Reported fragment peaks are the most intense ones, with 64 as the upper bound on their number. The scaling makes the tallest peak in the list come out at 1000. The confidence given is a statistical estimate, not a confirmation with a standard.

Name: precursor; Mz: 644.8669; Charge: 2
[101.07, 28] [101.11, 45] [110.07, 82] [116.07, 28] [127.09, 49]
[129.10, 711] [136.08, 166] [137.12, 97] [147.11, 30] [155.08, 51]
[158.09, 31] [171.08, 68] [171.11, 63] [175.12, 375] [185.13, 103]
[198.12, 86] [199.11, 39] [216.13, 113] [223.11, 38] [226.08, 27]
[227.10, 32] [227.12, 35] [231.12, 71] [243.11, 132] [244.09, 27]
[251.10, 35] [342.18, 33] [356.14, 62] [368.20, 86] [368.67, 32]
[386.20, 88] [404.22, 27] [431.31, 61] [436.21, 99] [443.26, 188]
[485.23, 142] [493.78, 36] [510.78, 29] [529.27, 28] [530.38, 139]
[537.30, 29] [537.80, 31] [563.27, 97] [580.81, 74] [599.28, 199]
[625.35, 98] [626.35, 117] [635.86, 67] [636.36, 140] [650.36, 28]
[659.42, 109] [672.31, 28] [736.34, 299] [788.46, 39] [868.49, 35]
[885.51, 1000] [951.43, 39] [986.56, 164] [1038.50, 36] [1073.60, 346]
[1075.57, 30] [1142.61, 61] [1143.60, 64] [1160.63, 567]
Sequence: KSSTPEEVKKR
P(correct): 99%
PTMs: none | Mass error: +3.6 ppm | Bonds covered: 9 of 10 | Protein: Cofilin-1 (CFL1, P23528) | Organism: Homo sapiens | Stretches of unproven order: none
Annotation: a1 = 101.11, y1-17 = 158.09, y1 = 175.12, b2-18 = 198.12, b2-17 = 199.11, b2 = 216.13, internal PE = 227.10, internal PEE = 356.14, b4-18 = 386.20, b4 = 404.22, y3 = 431.31, y7(2+) = 443.26, y8(2+) = 493.78, y4 = 530.38, y9(2+) = 537.30, y9(2+)+i = 537.80, y10(2+) = 580.81, prec-18(2+) = 635.86, y5 = 659.42, y6 = 788.46, y7-17 = 868.49, y7 = 885.51, y8 = 986.56, y9 = 1073.60, y10-18 = 1142.61, y10-17 = 1143.60, y10 = 1160.63

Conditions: Sample: Homo sapiens. Protein cleavage by trypsin. Dissociation method: HCD.